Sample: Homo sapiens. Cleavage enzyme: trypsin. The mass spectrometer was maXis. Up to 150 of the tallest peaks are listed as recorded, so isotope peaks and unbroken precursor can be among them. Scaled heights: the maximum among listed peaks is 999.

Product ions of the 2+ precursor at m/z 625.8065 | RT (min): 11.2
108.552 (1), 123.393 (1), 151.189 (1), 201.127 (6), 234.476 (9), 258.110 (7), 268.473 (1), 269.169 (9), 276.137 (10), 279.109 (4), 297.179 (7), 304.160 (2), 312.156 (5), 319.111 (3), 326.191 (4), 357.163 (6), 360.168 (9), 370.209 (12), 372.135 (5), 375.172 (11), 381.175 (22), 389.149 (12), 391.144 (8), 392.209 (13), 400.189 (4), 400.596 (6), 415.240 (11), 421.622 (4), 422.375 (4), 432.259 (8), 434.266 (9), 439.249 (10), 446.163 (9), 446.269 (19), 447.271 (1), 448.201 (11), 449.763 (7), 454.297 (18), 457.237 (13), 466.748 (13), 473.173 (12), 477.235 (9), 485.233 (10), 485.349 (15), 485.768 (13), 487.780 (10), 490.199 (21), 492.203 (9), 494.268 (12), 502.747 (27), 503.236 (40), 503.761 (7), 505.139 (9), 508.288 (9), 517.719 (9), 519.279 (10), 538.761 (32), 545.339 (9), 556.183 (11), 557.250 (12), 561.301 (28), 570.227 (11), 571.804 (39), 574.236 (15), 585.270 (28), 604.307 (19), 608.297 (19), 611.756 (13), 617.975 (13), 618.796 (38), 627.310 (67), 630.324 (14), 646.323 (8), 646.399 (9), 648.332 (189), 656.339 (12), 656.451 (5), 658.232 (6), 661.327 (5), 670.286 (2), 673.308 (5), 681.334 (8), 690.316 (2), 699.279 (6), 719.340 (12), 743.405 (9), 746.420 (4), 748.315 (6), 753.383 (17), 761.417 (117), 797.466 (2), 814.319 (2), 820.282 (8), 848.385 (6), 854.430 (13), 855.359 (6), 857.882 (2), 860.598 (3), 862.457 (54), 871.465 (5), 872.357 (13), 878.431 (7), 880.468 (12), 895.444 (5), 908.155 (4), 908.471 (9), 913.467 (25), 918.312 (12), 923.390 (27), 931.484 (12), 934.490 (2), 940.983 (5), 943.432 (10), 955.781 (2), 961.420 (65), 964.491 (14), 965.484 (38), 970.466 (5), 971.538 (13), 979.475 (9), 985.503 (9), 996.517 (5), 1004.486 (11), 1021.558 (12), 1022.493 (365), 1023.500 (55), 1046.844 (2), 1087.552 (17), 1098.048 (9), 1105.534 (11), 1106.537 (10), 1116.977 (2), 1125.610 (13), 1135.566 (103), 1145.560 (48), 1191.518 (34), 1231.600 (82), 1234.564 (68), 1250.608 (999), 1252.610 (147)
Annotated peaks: 1250.61 [precursor]; 1022.49 [y8]; 648.33 [y5]; 761.42 [y6]; 1135.57 [y9]; 1023.50 [y8 13C]; 862.46 [y7]; 503.24 [y8-NH3^2]; 585.27 [b5-H2O]; 561.30 [y4]; 502.75 [y8-H2O^2]; 490.20 [b4]; 630.32 [y5-H2O]; 389.15 [b3]; 375.17 [int IC[Carbamidomethyl]T]; 1004.49 [y8-H2O]; 743.41 [y6-H2O]; 432.26 [y3]; 201.13 [a2]; 690.32 [b6]; 304.16 [y2]
Putative peptide: DIC[Carbamidomethyl]TLSEKER
P(correct): 99%
PTMs: carbamidomethylation on C3
Chemical formula: C50H87N15O20S
Mass error: +1.0 ppm
Share of listed intensity explained: 56%
Bond coverage: 8 of 9
Source protein: Albumin (ALB, P02768)
Location: 536-545
Precursor neutral mass: 1249.598 Da
Order not shown by the fragments: E9-R10